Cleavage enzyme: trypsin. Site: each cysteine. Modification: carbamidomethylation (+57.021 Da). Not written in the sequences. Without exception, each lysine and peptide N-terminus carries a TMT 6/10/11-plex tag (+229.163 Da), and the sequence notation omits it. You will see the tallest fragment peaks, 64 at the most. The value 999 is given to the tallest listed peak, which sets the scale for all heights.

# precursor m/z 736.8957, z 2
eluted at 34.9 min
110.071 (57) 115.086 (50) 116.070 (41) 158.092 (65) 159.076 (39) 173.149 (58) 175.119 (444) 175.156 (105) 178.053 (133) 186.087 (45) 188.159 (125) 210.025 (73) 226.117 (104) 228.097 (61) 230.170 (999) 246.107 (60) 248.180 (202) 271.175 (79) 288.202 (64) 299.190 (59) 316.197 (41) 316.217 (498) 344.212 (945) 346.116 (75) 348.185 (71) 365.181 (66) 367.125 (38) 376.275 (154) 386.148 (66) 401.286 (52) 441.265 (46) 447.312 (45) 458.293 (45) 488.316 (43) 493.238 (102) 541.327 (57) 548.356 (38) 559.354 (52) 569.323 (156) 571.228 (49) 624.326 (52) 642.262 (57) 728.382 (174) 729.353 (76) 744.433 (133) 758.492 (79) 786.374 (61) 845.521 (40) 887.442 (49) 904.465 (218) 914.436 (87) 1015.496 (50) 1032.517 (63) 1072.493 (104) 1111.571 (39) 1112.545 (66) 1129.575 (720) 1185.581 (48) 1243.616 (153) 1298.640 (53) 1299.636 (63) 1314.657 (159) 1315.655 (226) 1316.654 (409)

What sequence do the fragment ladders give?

The precursor sits at m/z 736.8957 with charge 2+, so the neutral mass is 1471.777 Da.

y series (read from the C-terminus; start 19.018, water plus a proton):
y1 175.119: +156.101 = R
y2 288.202: +113.083 = L/I
y3 401.286: +113.084 = L/I
y4 488.316: +87.030 = S
y5 559.354: +71.038 = A
y7 744.433: +185.079 = possibly A + N, or G + Q
y8 904.465: +160.032 = C(+57.02)
y9 1032.517: +128.052 = Q
y10 1129.575: +97.058 = P
From the end of the y ladder to the whole peptide (MH+): 343.21 = N with the terminal +229.16

b-ion series, N-terminus onward, starting at 1.007 (a proton):
b1 344.212: +343.205 = N with the terminal +229.16
b2 441.265: +97.053 = P
b3 569.323: +128.058 = Q
b4 729.353: +160.030 = C(+57.02)
b5 786.374: +57.021 = G
b6 914.436: +128.062 = Q
b8 1072.493: +158.057 = possibly A + S, or G + T
b9 1185.581: +113.088 = L/I
The whole peptide (MH+ - H2O) lies 269.19 above the last b ion, matching possibly L/I + R

We match the spectrum to NPQCGQASLIR, calculated mass 1471.777 Da. The ladders do not distinguish L from I.

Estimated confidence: 0.99
Annotation: 158.092 -> y1-NH3 | 159.076 -> AS internal | 175.119 -> y1 | 186.087 -> GQ internal | 226.117 -> PQ internal | 230.170 -> intact tag | 271.175 -> y2-NH3 | 288.202 -> y2 | 316.217 -> a1 | 344.212 -> b1 | 346.116 -> QCG internal | 386.148 -> PQC internal | 401.286 -> y3 | 441.265 -> b2 | 488.316 -> y4 | 541.327 -> a3 | 559.354 -> y5 | 569.323 -> b3 | 571.228 -> PQCGQ internal | 642.262 -> PQCGQA internal | 728.382 -> prec-NH3(2+) | 729.353 -> b4 | 744.433 -> y7 | 786.374 -> b5 | 887.442 -> y8-NH3 | 904.465 -> y8 | 914.436 -> b6 | 1015.496 -> y9-NH3 | 1032.517 -> y9 | 1072.493 -> b8 | 1111.571 -> y10-H2O | 1112.545 -> y10-NH3 | 1129.575 -> y10 | 1185.581 -> b9